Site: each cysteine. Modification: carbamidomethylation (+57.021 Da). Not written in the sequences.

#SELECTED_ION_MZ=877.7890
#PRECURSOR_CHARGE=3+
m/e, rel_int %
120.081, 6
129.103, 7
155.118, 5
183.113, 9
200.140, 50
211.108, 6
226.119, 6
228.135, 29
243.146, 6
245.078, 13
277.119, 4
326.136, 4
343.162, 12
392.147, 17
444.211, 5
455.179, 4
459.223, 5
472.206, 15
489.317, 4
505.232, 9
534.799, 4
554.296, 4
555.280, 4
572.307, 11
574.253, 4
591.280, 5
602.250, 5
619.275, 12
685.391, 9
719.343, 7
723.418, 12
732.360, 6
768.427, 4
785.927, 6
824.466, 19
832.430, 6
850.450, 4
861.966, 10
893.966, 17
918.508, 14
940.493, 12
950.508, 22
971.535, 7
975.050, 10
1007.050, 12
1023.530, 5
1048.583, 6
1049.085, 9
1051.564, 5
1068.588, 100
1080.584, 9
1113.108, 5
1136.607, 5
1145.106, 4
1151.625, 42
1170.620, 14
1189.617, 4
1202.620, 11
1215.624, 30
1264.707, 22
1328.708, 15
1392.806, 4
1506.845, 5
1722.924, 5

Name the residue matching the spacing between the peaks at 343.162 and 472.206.
The spacing comes out at 129.044. That corresponds to glutamate (E), residue mass 129.043.

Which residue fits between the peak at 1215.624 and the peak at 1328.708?
The gap is 113.084, which matches leucine or isoleucine (L/I), residue mass 113.084.

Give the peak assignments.
| m/z | ion |
|---|---|
| 489.32 | y4 |
| 723.42 | y6 |
| 824.47 | y7 |
| 971.54 | y8 |
| 1068.59 | y9 |
| 534.80 | y9^2+ |
| 1215.62 | y10 |
| 1328.71 | y11 |
| 785.93 | y13^2+ |
| 850.45 | y14^2+ |
| 893.97 | y15^2+ |
| 950.51 | y16^2+ |
| 1007.05 | y17^2+ |
| 1080.58 | y18^2+ |
| 1145.11 | y19^2+ |
| 1202.62 | y20^2+ |
| 228.14 | b2 |
| 343.16 | b3 |
| 472.21 | b4 |
| 619.28 | b5 |
| 732.36 | b6 |
| 129.10 | y1-H2O |
| 1051.56 | y9-NH3 |
| 1151.63 | y10-CH4SO |
| 1264.71 | y11-CH4SO |
| 1392.81 | y12-CH4SO |
| 1506.85 | y13-CH4SO |
| 1722.92 | y15-CH4SO |
| 861.97 | y15-CH4SO^2+ |
| 918.51 | y16-CH4SO^2+ |
| 975.05 | y17-CH4SO^2+ |
| 1048.58 | y18-CH4SO^2+ |
| 1113.11 | y19-CH4SO^2+ |
| 1170.62 | y20-CH4SO^2+ |
| 211.11 | b2-NH3 |
| 326.14 | b3-NH3 |
| 455.18 | b4-NH3 |
| 602.25 | b5-NH3 |
| 200.14 | a2 |
| 444.21 | a4 |
| 591.28 | a5 |
| 243.15 | int NK |
| 245.08 | int DE |
| 277.12 | int EF |
| 392.15 | int DEF |
| 459.22 | int SENK |
| 505.23 | int LDEF |
| 120.08 | imm(F) |
| 1049.09 | y18-CH4SO^2+ isotope |

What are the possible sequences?
  NLDEFILSENKIM(+15.99)PFTSFSVRK - 0.99

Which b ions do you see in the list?
b2, b3, b4, b5 and b6.

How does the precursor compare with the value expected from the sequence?
The calculated m/z comes out at 877.7878, for an error of +1.4 ppm.

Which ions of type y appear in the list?
y4, y6, y7, y8, y9, y10, y11, y13, y14, y15, y16, y17, y18, y19 and y20.

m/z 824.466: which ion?
m/z 824.466 corresponds to y7, i.e. the last 7 residues (TSFSVRK), charge 1+.